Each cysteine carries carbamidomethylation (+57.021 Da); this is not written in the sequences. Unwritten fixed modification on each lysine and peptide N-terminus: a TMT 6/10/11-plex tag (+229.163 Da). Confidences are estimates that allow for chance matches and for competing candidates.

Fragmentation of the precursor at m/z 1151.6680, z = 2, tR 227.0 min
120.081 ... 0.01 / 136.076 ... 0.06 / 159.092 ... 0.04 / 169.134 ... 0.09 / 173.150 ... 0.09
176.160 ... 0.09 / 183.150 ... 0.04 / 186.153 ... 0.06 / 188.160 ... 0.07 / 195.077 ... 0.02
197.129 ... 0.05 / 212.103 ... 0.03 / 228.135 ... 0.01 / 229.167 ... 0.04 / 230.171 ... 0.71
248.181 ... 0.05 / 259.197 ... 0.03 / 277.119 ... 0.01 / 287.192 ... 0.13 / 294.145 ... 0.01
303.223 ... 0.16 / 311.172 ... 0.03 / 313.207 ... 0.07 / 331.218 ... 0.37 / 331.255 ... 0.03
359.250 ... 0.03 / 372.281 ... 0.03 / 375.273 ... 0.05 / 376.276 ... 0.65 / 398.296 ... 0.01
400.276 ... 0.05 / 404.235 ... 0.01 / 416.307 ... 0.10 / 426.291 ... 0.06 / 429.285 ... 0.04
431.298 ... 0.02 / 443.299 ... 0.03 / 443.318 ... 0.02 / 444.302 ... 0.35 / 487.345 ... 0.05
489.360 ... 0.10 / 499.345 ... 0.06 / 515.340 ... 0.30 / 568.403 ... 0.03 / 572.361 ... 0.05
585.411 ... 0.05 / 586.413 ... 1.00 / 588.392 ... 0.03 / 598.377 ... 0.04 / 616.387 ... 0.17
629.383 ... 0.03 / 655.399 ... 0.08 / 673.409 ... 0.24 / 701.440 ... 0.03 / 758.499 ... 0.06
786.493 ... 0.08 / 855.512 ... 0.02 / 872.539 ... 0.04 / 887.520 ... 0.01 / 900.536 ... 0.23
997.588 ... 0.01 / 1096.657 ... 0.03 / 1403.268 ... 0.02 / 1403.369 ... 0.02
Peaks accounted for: 376.276 [y1]; 489.360 [y2]; 586.413 [y3]; 701.440 [y4]; 887.520 [y5]; 331.218 [b1]; 444.302 [b2]; 515.340 [b3]; 616.387 [b4]; 673.409 [b5]; 786.493 [b6]; 900.536 [b7]; 997.588 [b8]; 1096.657 [b9]; 359.250 [y1-NH3]; 568.403 [y3-H2O]; 426.291 [b2-H2O]; 598.377 [b4-H2O]; 655.399 [b5-H2O]; 303.223 [a1]; 416.307 [a2]; 487.345 [a3]; 588.392 [a4]; 758.499 [a6]; 872.539 [a7]; 169.134 [int(PV-CO)]; 197.129 [int(PV)]; 212.103 [int(NP)]; 228.135 [int(LN)]; 311.172 [int(NPV)]; 136.076 [immonium Y]; 159.092 [immonium W]; 230.171 [tag ion]
Top candidate: TLATGLNPVVGYWDPLK, probability 0.99
Elemental formula: C103[13C]8H174N22[15N]2O28; Theoretical neutral mass: 2301.3138 Da; Share of listed intensity explained: 80%; Bonds covered: 14 of 16; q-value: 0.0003; From protein: Light harvesting protein (Lhcf18, R1CV07)

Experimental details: Derived from Emiliania huxleyi. The protein sample was treated with trypsin for digestion. Which instrument and fragmentation? Q Exactive HF and HCD.